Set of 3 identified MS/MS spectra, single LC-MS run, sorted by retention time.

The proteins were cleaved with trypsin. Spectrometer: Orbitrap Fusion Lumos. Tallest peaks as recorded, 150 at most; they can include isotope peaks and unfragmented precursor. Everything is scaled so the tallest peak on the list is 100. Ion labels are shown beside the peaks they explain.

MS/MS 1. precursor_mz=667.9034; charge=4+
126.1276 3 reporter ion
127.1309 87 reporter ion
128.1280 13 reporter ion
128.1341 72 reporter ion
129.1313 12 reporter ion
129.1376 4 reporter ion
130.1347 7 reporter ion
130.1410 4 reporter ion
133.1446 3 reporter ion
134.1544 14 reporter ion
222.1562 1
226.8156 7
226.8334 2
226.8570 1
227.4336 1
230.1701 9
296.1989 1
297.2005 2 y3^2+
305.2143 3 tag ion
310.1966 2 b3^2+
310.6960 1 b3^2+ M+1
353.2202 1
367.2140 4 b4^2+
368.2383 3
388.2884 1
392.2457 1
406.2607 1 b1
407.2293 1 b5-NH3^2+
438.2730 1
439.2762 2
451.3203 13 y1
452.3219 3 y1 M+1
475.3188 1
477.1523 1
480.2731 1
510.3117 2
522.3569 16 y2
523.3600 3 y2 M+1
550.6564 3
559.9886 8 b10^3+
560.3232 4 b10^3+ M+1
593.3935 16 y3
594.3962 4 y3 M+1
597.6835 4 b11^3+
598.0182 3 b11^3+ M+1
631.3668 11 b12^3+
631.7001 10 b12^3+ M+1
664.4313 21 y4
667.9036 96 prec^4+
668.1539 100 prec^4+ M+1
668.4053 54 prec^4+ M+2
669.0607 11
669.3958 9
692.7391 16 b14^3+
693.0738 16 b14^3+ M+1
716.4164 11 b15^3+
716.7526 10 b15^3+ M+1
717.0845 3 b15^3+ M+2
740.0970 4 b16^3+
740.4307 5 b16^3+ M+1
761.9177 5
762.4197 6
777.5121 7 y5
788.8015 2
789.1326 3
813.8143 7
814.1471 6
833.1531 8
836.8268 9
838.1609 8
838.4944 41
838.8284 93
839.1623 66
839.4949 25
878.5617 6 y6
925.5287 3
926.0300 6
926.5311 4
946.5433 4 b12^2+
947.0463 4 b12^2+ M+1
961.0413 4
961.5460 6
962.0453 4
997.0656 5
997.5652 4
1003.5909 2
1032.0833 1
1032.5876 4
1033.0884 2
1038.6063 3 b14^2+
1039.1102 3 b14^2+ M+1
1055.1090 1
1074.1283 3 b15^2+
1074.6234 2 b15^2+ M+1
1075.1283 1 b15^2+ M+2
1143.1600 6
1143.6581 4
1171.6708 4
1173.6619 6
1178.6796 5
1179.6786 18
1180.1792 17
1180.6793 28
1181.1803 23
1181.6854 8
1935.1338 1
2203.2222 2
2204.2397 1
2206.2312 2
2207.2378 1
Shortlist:
* (tmtpro)-TGRNPQTGK(tmtpro)EITIAAAK(tmtpro) (prob. 0.99)
Bonds covered: 10 of 16 | Precursor neutral mass: 2667.584 Da | Order taken from the database: G2-R3, P5-E10

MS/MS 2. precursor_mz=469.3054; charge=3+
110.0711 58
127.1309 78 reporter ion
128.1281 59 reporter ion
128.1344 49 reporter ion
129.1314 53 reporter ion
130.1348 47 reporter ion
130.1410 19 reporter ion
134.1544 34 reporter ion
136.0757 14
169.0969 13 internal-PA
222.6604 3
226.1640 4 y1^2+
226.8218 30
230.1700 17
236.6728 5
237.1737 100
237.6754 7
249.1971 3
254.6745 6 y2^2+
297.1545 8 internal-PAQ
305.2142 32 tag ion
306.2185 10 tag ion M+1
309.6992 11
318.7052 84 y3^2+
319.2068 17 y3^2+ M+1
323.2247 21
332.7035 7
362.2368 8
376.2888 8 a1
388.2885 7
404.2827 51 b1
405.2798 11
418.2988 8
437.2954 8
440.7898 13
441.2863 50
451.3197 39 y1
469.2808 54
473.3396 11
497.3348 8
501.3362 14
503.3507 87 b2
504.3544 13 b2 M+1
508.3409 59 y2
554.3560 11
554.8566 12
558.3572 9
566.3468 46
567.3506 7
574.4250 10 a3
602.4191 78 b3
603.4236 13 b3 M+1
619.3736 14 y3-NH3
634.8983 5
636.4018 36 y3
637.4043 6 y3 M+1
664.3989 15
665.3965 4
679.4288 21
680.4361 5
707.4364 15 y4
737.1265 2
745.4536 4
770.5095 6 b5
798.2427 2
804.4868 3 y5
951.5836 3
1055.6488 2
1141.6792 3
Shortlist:
* (tmtpro)-VVVPAQGK(tmtpro) (prob. 0.99)
Bonds covered: 7 of 7 | Precursor neutral mass: 1404.894 Da | Order taken from the database: none

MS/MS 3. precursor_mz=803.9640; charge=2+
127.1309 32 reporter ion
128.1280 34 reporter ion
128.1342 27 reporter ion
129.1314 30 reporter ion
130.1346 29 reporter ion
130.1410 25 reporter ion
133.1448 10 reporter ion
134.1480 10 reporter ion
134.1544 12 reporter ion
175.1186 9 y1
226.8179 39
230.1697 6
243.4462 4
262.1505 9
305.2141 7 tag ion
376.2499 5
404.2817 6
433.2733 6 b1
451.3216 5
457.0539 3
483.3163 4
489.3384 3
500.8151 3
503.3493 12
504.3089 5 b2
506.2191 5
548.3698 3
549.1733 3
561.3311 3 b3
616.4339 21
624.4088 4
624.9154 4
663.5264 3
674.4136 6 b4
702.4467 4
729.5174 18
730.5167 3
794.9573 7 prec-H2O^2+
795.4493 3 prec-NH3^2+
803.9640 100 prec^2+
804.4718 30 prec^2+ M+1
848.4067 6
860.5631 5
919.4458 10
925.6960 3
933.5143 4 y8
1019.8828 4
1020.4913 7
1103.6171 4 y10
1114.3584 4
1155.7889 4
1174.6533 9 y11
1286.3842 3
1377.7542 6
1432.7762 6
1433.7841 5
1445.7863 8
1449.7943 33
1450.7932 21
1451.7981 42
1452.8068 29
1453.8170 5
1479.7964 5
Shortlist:
* (tmtpro)-QAGITWSGTLLR (prob. 0.90)
Bonds covered: 5 of 11 | Precursor neutral mass: 1605.913 Da | Order taken from the database: T5-L11
Likely co-fragmented peptide: (tmtpro)-VVLIMGTGSNNTAQTIEDSR, charge 3, m/z 804.09; its peaks: y2 262.1505, b2 503.3493, y4 506.2191, b3 616.4339, b4 729.5174, y7 848.4067, b5 860.5631, y8 919.4458, y9 1020.4913